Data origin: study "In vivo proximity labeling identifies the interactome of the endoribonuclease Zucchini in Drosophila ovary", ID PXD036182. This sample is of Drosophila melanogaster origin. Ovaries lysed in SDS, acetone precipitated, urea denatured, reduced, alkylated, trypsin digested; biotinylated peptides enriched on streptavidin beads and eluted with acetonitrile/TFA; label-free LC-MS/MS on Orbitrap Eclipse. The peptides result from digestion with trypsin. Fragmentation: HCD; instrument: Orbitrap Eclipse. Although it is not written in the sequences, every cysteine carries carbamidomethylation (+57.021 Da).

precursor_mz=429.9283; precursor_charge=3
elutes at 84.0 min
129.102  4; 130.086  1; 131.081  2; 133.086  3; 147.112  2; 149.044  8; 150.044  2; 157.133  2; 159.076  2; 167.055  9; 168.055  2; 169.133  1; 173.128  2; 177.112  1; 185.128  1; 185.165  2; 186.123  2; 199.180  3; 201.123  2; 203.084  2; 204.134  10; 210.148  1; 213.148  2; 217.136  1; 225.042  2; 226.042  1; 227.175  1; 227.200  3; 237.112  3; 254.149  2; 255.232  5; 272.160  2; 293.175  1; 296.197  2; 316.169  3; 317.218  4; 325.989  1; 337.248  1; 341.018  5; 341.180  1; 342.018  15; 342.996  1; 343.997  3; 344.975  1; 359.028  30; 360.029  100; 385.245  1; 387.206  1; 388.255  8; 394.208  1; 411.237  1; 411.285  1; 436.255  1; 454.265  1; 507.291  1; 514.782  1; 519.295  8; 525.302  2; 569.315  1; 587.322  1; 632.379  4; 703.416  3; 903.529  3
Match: GTLISLALMAIGK
Reliability: almost certain, 99%
Other candidates: none found
Share of listed intensity explained: 20%; Residues the ladder does not order: G1-T2, S5-L6
Assigned peaks:
- y1-H2O, 129.102
- y1-NH3, 130.086
- a2, 131.081
- y1, 147.112
- b2, 159.076
- y2-H2O, 186.123
- y2, 204.134
- b3-H2O, 254.149
- b3, 272.160
- y3, 317.218
- b4, 385.245
- y4, 388.255
- b5-H2O, 454.265
- y5, 519.295
- y6, 632.379
- y7, 703.416
- y9, 903.529